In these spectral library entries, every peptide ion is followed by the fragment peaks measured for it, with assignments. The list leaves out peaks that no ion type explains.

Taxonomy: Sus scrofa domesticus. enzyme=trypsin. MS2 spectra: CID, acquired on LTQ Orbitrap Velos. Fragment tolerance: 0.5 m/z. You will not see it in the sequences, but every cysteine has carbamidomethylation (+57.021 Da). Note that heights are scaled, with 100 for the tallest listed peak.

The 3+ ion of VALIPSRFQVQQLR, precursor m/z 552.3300
171.17, int 2 [b2]
284.22, int 21 [b3]
397.40, int 8 [b4]
620.36, int 3 [b11^2]
630.00, int 100 [y10^2]
686.67, int 18 [y11^2]
719.51, int 2 [b7-H2O]
743.08, int 11 [y12^2]
Match confidence: very high

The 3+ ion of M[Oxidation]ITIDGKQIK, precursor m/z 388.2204
129.12, int 16 [y1-H2O]
147.10, int 8 [y1]
233.19, int 46 [a2]
261.15, int 12 [b2]
287.28, int 100 [y5^2]
344.73, int 30 [y6^2]
362.29, int 8 [b3]
401.30, int 7 [y7^2]
451.90, int 86 [y8^2]
508.50, int 16 [y9^2]
590.38, int 11 [b5]
688.46, int 14 [y6]
689.63, int 4 [y6 13C]
Match confidence: very high

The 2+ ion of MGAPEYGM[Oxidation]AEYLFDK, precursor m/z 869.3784
522.30, int 10 [y4]
685.54, int 7 [y5]
740.06, int 100 [y12^2]
775.49, int 13 [y13^2]
906.56, int 4 [b9-H2O]
1032.63, int 12 [y8]
1033.59, int 4 [y8 13C]
1089.58, int 14 [y9]
1234.58, int 8 [y10-H2O]
1252.71, int 9 [y10]
1381.70, int 5 [y11]
Match confidence: very high